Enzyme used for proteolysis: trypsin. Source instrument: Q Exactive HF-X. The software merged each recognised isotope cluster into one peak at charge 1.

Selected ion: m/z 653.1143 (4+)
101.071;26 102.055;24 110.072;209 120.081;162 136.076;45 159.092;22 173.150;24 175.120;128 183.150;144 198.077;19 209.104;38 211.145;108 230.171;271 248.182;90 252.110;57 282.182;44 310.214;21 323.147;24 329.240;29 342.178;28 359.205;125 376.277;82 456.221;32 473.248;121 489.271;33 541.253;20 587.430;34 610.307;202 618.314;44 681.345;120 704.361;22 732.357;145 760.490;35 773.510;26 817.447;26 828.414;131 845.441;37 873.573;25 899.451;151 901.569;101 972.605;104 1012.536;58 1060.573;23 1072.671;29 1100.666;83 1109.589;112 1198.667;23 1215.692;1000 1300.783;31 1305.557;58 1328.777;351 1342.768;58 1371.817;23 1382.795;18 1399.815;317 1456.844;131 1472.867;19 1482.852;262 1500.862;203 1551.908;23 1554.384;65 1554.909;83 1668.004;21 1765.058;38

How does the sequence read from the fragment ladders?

With m/z 653.1143 and charge 4+, the precursor has a neutral mass of 2608.428 Da.

y-ion series, C-terminus onward, starting at 19.018 (water plus a proton):
y1 175.120: +156.102 = R
y3 359.205: +184.085 = possibly P + S (order not shown)
y4 473.248: +114.043 = N
y5 610.307: +137.059 = H
y6 681.345: +71.038 = A
y7 828.414: +147.069 = F
y8 899.451: +71.037 = A
y9 1012.536: +113.085 = L/I
y10 1109.589: +97.053 = P
Beyond the last y ion, up to the whole peptide (MH+): 1499.85 = an open gap

b-ion ladder, read starting at the N-terminus, from a single proton (1.007):
b1 587.430: +586.423 = K(+229.16) with the terminal +229.16
b2 773.510: +186.080 = W
b3 901.569: +128.059 = Q
b4 972.605: +71.036 = A
b5 1100.666: +128.061 = Q
b6 1215.692: +115.026 = D
b7 1328.777: +113.085 = L/I
b8 1399.815: +71.038 = A
b9 1500.862: +101.047 = T

The steps fix [TMT6plex]-K[TMT6plex]WQAQDLATPLAFAHN(184.085 Da)R, where a mass stands for residues that they leave open. L = Leu or Ile.

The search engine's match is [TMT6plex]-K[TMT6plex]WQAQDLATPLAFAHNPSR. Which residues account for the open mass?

184.085: PS, 184.085 by calculation
The peptide's calculated mass is 2608.428 Da.

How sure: 0.99
Ion assignments:
ion	m/z
y1	175.120
y3	359.205
y4	473.248
y5	610.307
y6	681.345
y7	828.414
y8	899.451
y9	1012.536
y10	1109.589
b1	587.430
b2	773.510
b3	901.569
b4	972.605
b5	1100.666
b6	1215.692
b7	1328.777
b8	1399.815
b9	1500.862
y3-NH3	342.178
y4-NH3	456.221
b6-NH3	1198.667
b8-NH3	1382.795
b9-H2O	1482.852
a3	873.573
a5	1072.671
a7	1300.783
a8	1371.817
a9	1472.867
PL-CO internal	183.150
AH internal	209.104
PL internal	211.145
HN internal	252.110
PLA internal	282.182
AHN internal	323.147
imm(Q)	101.071
imm(H)	110.072
imm(F)	120.081
imm(W)	159.092
tag ion	230.171